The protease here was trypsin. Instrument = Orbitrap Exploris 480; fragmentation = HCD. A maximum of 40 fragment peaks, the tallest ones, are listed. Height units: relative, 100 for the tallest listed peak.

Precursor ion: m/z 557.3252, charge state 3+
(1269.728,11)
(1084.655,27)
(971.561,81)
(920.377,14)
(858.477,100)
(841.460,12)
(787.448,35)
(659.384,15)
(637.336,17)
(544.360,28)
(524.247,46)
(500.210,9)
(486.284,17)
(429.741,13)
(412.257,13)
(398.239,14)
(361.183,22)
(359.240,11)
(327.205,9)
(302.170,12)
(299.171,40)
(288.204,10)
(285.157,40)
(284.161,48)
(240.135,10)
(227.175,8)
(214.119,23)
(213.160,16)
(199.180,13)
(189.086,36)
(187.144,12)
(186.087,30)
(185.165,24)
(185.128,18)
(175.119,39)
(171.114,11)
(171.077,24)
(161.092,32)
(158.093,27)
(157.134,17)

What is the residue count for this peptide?
Peptide length = 15 residues.

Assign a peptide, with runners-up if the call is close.
STLVNALLAQDK(+57.02)AIR
Estimated probability: 90%

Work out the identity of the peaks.
858.477 is y7, 971.561 is y8, 284.161 is b3-H2O, 299.171 is int(NAL), 285.157 is int(VNA), 175.119 is y1, 189.086 is b2, 787.448 is y6, 161.092 is a2, 186.087 is int(NA), 544.360 is y4, 158.093 is y1-NH3, 1084.655 is y9, 171.077 is b2-H2O, 185.165 is int(LV-CO), 214.119 is int(VN), 185.128 is int(AL), 486.284 is y8++, 157.134 is int(AL-CO), 213.160 is int(LV), 659.384 is y5, 398.239 is int(LVNA), 199.180 is int(LL-CO), 412.257 is int(NALL), 429.741 is y7++, 302.170 is b3, 841.460 is y7-NH3, 1269.728 is y11, 359.240 is y3, 288.204 is y2, 327.205 is int(LVN), 227.175 is int(LL)

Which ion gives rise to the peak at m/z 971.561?
The peak at m/z 971.561 belongs to y8, i.e. the last 8 residues (LAQDKAIR), charge 1+.

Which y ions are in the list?
y1, y2, y3, y4, y5, y6, y7, y8, y9 and y11.